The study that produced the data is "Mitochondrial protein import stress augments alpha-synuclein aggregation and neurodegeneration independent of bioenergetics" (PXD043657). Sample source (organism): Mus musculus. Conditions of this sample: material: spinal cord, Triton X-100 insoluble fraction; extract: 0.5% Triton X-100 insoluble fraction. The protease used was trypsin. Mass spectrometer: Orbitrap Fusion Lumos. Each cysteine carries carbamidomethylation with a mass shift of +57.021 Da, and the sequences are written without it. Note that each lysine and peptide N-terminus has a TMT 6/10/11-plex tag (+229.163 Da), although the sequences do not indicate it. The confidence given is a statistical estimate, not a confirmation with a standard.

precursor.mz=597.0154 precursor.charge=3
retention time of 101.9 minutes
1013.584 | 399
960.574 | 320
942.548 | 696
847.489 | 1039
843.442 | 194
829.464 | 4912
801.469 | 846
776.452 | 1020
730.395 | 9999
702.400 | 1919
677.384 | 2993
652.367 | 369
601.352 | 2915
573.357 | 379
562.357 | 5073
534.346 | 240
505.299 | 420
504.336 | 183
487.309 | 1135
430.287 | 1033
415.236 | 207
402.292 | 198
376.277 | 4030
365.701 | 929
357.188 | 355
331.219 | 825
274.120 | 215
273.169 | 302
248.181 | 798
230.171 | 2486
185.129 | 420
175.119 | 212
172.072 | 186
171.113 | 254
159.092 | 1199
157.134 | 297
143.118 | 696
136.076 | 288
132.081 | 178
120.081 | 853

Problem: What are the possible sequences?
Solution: TVGNEVIAVDWK (confidence 99%)

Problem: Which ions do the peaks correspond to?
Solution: 376.28 -> y1 | 562.36 -> y2 | 677.38 -> y3 | 776.45 -> y4 | 847.49 -> y5 | 960.57 -> y6 | 331.22 -> b1 | 430.29 -> b2 | 487.31 -> b3 | 601.35 -> b4 | 730.40 -> b5 | 829.46 -> b6 | 942.55 -> b7 | 1013.58 -> b8 | 273.17 -> y2-NH3(2+) | 402.29 -> a2 | 573.36 -> a4 | 702.40 -> a5 | 801.47 -> a6 | 143.12 -> internal-AV-CO | 157.13 -> internal-IA-CO | 171.11 -> internal-AV | 172.07 -> internal-GN | 185.13 -> internal-IA | 159.09 -> W immonium | 230.17 -> cleaved tag

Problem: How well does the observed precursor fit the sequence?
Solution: The m/z should be 597.0135 in theory, so the error is +3.1 ppm.